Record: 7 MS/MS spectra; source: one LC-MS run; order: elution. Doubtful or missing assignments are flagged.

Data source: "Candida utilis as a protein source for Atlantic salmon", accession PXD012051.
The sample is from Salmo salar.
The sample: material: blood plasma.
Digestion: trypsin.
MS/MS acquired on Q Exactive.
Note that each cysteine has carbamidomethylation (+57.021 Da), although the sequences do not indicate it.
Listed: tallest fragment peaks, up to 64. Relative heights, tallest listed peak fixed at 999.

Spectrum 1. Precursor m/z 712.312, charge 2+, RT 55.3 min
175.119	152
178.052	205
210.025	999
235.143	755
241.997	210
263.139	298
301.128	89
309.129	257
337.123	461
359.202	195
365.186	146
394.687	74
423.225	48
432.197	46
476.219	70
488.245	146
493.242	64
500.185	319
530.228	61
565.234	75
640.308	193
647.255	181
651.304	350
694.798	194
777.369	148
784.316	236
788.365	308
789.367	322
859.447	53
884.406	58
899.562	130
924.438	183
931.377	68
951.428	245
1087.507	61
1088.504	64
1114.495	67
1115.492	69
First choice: (fo)-GNHYFHFQSMK
Certainty: highly likely
Fragment annotation:
309.129,a3
337.123,b3
365.186,y3
476.219,y4-NH3
493.242,y4
500.185,b4
530.228,b8 2+
565.234,b9-NH3 2+
640.308,y5
647.255,b5
777.369,y6
784.316,b6
924.438,y7
931.377,b7
1087.507,y8
1088.504,y8 isotope

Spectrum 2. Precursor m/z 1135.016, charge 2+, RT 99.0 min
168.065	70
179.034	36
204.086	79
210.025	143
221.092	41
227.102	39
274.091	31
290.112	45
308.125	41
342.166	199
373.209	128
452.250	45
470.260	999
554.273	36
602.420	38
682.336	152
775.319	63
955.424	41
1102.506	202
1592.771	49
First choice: GYSYLYSYDCTLVPDPPEK at M+2
Certainty: highly likely
Fragment annotation:
221.092,b2
227.102,internal PE
290.112,b3-H2O
308.125,b3
373.209,y3
452.250,y4-H2O
470.260,y4
682.336,y6

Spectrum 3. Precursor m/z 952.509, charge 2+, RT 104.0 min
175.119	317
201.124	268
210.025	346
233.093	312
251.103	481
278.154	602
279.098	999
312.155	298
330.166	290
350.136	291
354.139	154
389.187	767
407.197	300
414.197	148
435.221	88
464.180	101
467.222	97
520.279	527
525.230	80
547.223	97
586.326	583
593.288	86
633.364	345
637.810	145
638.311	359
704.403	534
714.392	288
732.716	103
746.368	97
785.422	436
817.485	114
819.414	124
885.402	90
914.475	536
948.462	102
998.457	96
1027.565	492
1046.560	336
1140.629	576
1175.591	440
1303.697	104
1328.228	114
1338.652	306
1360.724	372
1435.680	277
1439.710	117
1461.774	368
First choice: VETITGYLIEAQPLGGSR
Certainty: almost certain
Fragment annotation:
175.119,y1
201.124,a2
312.155,b3-H2O
330.166,b3
435.221,internal ITGY
586.326,y6
714.392,y7
746.368,b7-H2O
785.422,y8
914.475,y9
1027.565,y10
1140.629,y11
1303.697,y12
1360.724,y13
1461.774,y14

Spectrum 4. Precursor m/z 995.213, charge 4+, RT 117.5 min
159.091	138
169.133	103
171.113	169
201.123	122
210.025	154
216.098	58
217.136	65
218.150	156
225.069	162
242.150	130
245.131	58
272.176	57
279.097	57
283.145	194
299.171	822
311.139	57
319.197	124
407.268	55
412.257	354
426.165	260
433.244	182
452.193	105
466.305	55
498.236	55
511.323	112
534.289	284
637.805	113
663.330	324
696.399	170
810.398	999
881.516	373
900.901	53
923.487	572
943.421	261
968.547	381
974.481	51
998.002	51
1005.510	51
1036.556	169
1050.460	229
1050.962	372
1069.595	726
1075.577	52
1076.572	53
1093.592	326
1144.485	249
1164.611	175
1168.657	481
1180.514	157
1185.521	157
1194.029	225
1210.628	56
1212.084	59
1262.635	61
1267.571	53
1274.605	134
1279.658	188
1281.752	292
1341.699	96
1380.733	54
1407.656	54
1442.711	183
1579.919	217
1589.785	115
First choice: IWDTIEKHDTGCTAGGGADNMGVFYDAGLLFETNTAK at M+2
Certainty: highly likely
Fragment annotation:
159.091,immonium W
171.113,internal GL
201.123,y2-NH3
216.098,internal TN
218.150,y2
242.150,internal AGL
272.176,a2
279.097,internal YD
283.145,internal FY-CO
311.139,internal FY
319.197,y3
426.165,internal FYD
433.244,y4
498.236,b4-H2O
534.289,y5
663.330,y6
810.398,y7
923.487,y8
1005.510,b8-H2O
1036.556,y9
1050.460,b20 2+
1050.962,b20 2+ isotope
1075.577,y10-H2O
1076.572,y10-NH3
1093.592,y10
1144.485,b22 2+
1164.611,y11
1185.521,b23-NH3 2+
1194.029,b23 2+
1262.635,y12-NH3
1267.571,b24 2+
1279.658,y12
1442.711,y13
1589.785,y14

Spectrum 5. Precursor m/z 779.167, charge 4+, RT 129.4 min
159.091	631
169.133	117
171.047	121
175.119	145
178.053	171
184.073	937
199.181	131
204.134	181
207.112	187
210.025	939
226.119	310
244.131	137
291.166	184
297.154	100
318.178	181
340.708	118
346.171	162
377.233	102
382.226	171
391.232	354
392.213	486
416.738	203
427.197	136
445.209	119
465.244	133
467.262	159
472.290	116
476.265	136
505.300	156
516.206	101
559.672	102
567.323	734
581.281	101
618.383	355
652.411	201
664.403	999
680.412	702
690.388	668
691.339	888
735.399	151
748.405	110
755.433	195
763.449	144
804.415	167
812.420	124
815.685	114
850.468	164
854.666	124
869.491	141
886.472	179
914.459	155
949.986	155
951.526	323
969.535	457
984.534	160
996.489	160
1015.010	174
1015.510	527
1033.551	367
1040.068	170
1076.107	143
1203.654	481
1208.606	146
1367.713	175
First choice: ERLPAITSTLNSFADKYGIFMHLITSGK at M+3
Certainty: highly likely
Fragment annotation:
204.134,y2
291.166,y3
318.178,internal GIF
340.708,b6 2+
382.226,b7-H2O 2+
391.232,b7 2+
392.213,y4
476.265,b9-H2O 2+
505.300,y5
567.323,b5
618.383,y6
652.411,a6
680.412,b6
755.433,y7
763.449,b7-H2O
850.468,b8-H2O
886.472,y8
951.526,b9-H2O
969.535,b9
1015.010,y18 2+
1015.510,y18 2+ isotope
1033.551,y9
1203.654,y11

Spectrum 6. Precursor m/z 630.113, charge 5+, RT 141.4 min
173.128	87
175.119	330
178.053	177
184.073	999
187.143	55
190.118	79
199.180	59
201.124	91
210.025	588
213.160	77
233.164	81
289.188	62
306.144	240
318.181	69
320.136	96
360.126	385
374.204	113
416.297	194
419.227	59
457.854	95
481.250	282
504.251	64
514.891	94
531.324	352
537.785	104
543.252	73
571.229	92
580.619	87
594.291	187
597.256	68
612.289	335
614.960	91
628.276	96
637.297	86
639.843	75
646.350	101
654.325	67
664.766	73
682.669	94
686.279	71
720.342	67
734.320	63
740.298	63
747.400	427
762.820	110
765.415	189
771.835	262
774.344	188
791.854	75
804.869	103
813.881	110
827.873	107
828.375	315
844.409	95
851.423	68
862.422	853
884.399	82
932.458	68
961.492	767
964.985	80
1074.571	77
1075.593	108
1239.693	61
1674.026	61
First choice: NSERDATMSILDIGLLTGFIVDTDDLKR with a calcium ion in place of two protons (+37.947 Da); the site is not settled
Certainty: highly likely
Fragment annotation:
173.128,internal SI-CO
175.119,y1
184.073,b2-H2O
201.124,internal SI
213.160,internal IV
306.144,internal TGF
318.181,internal GFI
374.204,y6 2+
416.297,y3
419.227,internal LTGF
481.250,y8 2+
531.324,y4
537.785,y9 2+
639.843,y11 2+
646.350,y5
686.279,b12 2+
734.320,b13-NH3 2+
747.400,y6
762.820,b14-NH3 2+
774.344,b7
827.873,b15 2+
844.409,y7-H2O
862.422,y7
884.399,b16 2+
961.492,y8
964.985,y17 2+
1074.571,y9

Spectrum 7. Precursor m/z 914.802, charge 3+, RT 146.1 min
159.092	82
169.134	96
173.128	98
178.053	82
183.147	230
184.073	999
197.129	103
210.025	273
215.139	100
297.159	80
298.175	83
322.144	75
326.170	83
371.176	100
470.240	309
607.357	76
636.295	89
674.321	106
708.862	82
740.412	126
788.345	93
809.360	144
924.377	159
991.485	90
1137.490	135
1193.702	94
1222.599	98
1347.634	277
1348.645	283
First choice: DSAPVTTILDPLVAPLNVDWCQTSK at M+2
Certainty: about even
Fragment annotation:
159.092,y3-H2O 2+
674.321,y11 2+
809.360,y6
1137.490,y9
1347.634,y11
1348.645,y11 isotope